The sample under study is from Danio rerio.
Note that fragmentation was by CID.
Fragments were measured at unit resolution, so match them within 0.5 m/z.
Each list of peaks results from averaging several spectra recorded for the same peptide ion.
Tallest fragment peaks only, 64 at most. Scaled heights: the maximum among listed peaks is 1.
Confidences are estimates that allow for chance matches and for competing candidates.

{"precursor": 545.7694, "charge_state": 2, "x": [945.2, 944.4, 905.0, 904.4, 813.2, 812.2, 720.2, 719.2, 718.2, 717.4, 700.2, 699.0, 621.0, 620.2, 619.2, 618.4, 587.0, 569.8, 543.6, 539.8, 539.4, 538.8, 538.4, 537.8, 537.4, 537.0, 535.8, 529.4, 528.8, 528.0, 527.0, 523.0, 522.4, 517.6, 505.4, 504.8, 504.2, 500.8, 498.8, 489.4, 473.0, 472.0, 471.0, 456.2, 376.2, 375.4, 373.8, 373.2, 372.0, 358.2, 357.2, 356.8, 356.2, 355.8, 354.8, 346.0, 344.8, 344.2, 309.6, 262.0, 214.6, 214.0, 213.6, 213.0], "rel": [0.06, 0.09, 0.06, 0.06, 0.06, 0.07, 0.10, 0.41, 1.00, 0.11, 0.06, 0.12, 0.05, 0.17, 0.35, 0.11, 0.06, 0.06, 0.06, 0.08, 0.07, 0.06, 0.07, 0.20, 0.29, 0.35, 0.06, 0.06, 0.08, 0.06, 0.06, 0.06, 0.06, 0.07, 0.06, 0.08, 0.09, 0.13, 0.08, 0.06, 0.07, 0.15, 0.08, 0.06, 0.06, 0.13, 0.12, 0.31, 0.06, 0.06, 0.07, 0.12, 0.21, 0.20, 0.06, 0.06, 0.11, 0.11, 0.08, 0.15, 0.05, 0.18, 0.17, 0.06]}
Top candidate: WWVDEISR
Certainty: 0.99
Modified residues: none
Molecular formula: C51H71N13O14
Calculated mass: 1089.5243 Da
Cleavages seen: 5 of 7
Order not shown by the fragments: E5-I6, S7-R8
Interpreted peaks: 262.0 (y2) | 504.2 (y4) | 619.2 (y5) | 718.2 (y6) | 904.4 (y7) | 373.2 (b2) | 472.0 (b3) | 537.0 (precursor-H2O^2) | 620.2 (y5 iso1) | 719.2 (y6 iso1)